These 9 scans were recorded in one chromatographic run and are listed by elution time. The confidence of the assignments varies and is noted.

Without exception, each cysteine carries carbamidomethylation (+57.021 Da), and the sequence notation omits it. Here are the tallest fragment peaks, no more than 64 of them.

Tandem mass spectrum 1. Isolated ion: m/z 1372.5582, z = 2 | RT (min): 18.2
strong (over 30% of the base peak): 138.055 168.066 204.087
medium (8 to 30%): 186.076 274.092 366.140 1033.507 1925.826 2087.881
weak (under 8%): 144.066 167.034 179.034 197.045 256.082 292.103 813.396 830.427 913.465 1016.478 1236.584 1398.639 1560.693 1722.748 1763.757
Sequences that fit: unknown

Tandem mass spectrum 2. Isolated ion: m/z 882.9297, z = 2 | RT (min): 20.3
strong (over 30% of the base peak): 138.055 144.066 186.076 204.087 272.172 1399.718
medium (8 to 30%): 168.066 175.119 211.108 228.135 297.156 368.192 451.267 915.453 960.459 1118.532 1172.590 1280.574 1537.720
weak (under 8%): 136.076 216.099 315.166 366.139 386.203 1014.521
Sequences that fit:
  VQSAVGTGPTTEPR and O-linked sugar of composition HexNAc1Hex1 (+365.132 Da), position not fixed by the fragments (0.90)
Identified fragments: ox HexNAc fragment = 138.055 | ox HexNAc fragment = 144.066 | ox HexNAc-2H2O = 168.066 | y1 = 175.119 | ox HexNAc-H2O = 186.076 | ox HexNAc = 204.087 | b2-NH3 = 211.108 | int QS = 216.099 | b2 = 228.135 | y2 = 272.172 | b3-H2O = 297.156 | b3 = 315.166 | ox HexHexNAc = 366.139 | b4-H2O = 368.192 | b4 = 386.203 | y9 = 915.453 | y10 = 1014.521 | y12 = 1172.590 | Y0 = 1399.718

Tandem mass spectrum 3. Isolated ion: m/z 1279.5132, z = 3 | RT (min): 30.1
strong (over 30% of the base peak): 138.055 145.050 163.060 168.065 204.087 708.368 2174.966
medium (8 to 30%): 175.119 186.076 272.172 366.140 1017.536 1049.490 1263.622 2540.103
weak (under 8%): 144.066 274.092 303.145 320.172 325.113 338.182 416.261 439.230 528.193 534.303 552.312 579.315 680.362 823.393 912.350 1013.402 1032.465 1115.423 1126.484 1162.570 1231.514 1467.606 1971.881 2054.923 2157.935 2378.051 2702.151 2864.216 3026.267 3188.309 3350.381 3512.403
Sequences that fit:
  YRCN(HexNAc2Hex9)DTIPEDYEIQR (0.90)
Modifications: an N-glycan of composition HexNAc2Hex9 on N4; Precursor mass error: +1.1 ppm; Taxon: Equus caballus; Order not fixed by the main ion series: Y1-R2, C3-D5, P8-E9, Y11-E12, I13-Q14
Identified fragments: ox HexNAc fragment = 138.055 | ox HexNAc fragment = 144.066 | ox HexNAc-2H2O = 168.065 | y1 = 175.119 | ox HexNAc-H2O = 186.076 | ox HexNAc = 204.087 | b2-NH3 = 303.145 | b2 = 320.172 | ox HexHexNAc = 366.140 | y3 = 416.261 | ox Hex2HexNAc = 528.193 | y5 = 708.368 | y6 = 823.393 | y8-NH3 = 1032.465 | y8 = 1049.490 | y9 = 1162.570 | y10 = 1263.622 | Y0 = 1971.881 | Y1 = 2174.966 | Y2 = 2378.051 | Y3 = 2540.103 | Y4 = 2702.151 | Y5 = 2864.216

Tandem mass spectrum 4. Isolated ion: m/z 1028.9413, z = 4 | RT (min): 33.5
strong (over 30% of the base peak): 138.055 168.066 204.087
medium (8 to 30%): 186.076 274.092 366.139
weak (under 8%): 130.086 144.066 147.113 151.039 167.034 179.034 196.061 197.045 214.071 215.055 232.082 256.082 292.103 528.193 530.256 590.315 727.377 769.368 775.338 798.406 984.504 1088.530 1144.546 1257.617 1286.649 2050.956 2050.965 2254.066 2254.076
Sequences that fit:
  SSLNQTYICSVAHPASSTK carrying about 2061 Da of N-glycan of unsettled composition, taking the precursor as the M+1 isotope peak (0.90)
Identified fragments: y1-NH3 = 130.086 | ox HexNAc fragment = 138.055 | ox HexNAc fragment = 144.066 | y1 = 147.113 | ox HexNAc-2H2O = 168.066 | ox HexNAc-H2O = 186.076 | ox HexNAc = 204.087 | ox HexHexNAc = 366.139 | ox Hex2HexNAc = 528.193 | b5 = 530.256 | y6 = 590.315 | y7 = 727.377 | y8 = 798.406 | y10 = 984.504 | y11 = 1144.546 | y12 = 1257.617 | Y0 = 2050.965 | Y1 = 2254.066

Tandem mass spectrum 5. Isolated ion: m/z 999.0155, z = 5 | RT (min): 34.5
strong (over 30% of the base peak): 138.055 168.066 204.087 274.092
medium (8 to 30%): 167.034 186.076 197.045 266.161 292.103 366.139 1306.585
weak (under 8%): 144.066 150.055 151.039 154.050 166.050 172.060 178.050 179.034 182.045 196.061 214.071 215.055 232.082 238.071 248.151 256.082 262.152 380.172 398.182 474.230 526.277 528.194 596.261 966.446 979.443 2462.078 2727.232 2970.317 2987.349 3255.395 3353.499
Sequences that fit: no peptide assigned

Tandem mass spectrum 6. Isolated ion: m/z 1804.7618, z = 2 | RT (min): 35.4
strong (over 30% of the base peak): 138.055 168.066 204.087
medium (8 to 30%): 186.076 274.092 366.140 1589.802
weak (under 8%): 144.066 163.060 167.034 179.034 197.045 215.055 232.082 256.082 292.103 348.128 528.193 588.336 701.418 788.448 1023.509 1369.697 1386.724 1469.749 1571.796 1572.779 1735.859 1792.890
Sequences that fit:
  QELN(HexNAc4Hex6Fuc1NeuAc1)NSLQLAEK (0.90)
Modifications: an N-glycan of composition HexNAc4Hex6Fuc1NeuAc1 on N4; Precursor mass error: +1.7 ppm; Taxon: Equus caballus; Order not fixed by the main ion series: Q1-N5, Q8-K12
Identified fragments: ox HexNAc fragment = 138.055 | ox HexNAc fragment = 144.066 | ox HexNAc-2H2O = 168.066 | ox HexNAc-H2O = 186.076 | ox HexNAc = 204.087 | ox NeuAc-H2O = 274.092 | ox NeuAc = 292.103 | ox HexHexNAc = 366.140 | ox Hex2HexNAc = 528.193 | y5 = 588.336 | y6 = 701.418 | y7 = 788.448 | b9-NH3 = 1023.509 | Y0 = 1386.724 | Y1 = 1589.802 | Y1+Fuc = 1735.859 | Y2 = 1792.890

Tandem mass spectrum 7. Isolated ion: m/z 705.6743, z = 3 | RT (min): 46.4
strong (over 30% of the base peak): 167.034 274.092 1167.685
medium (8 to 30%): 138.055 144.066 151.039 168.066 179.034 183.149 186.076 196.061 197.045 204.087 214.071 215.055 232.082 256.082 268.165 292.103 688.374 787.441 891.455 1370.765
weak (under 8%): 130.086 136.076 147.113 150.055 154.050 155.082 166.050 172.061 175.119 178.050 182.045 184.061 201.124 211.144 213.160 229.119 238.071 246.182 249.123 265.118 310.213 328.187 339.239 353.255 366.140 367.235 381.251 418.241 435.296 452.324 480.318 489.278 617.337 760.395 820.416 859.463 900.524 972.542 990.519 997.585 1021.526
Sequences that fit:
  LGPLVAQAAT(O-HexNAc1Hex1NeuAc2)AR (0.90)
Modifications: O-linked sugar of composition HexNAc1Hex1NeuAc2 on T10; Precursor mass error: +0.4 ppm; Taxon: Equus caballus; Order not fixed by the main ion series: L1-G2, A9-A11
Identified fragments: ox HexNAc fragment = 138.055 | ox HexNAc fragment = 144.066 | int GP = 155.082 | ox HexNAc-2H2O = 168.066 | y1 = 175.119 | int PL-CO = 183.149 | ox HexNAc-H2O = 186.076 | ox HexNAc = 204.087 | int PL = 211.144 | int LV = 213.160 | b3 = 268.165 | ox NeuAc-H2O = 274.092 | ox NeuAc = 292.103 | int PLV = 310.213 | a4 = 353.255 | ox HexHexNAc = 366.140 | int GPLV = 367.235 | b4 = 381.251 | y4 = 418.241 | a5 = 452.324 | b5 = 480.318 | y5 = 489.278 | y6 = 617.337 | y7 = 688.374 | y8 = 787.441 | y9 = 900.524 | y10 = 997.585 | Y0 = 1167.685 | Y1 = 1370.765

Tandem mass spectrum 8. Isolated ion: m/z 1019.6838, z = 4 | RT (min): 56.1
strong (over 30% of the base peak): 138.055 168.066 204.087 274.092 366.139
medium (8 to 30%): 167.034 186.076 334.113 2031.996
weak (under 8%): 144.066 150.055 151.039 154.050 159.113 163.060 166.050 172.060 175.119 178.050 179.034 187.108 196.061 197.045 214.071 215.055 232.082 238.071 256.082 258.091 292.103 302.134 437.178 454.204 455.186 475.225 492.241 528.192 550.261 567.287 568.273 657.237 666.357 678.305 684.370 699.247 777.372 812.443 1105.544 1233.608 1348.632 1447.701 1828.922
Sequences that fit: no reliable match

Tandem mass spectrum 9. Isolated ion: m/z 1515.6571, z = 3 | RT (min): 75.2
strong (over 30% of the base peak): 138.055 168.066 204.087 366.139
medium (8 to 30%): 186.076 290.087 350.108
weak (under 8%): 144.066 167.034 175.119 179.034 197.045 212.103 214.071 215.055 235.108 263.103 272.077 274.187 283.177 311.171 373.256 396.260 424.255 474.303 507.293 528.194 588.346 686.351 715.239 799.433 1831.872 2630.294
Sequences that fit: no peptide assigned

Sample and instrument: The sample analysed here came from Equus caballus. Experimental condition: material: synovial fluid; health: osteoarthritis; extract: ProteoMiner low-abundance protein enrichment, on-bead tryptic digest. The protein sample was treated with trypsin for digestion. Instrument: Q Exactive.